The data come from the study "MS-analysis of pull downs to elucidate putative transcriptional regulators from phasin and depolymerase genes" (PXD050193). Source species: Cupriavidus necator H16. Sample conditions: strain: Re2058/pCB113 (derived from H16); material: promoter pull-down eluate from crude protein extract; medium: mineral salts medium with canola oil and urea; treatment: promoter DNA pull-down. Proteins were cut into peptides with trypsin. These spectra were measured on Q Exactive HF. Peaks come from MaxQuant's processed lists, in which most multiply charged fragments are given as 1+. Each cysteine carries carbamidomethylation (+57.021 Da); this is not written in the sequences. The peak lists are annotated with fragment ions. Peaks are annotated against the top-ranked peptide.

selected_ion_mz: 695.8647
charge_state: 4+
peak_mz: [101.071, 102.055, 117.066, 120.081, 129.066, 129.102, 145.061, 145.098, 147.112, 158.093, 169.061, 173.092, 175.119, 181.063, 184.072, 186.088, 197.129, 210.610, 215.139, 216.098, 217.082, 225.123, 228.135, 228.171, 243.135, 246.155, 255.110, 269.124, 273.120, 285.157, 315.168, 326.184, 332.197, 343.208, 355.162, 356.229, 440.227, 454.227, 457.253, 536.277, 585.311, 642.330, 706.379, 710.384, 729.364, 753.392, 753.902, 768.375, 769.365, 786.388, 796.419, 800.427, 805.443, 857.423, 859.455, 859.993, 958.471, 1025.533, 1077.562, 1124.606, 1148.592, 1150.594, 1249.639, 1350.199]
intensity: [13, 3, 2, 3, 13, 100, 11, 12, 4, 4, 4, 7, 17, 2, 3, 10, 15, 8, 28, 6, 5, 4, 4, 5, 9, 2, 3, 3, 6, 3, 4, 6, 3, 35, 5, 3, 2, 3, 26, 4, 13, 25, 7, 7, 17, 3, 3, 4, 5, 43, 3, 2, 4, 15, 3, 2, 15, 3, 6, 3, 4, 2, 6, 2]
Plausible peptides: none found
Observed mass: 2779.430 Da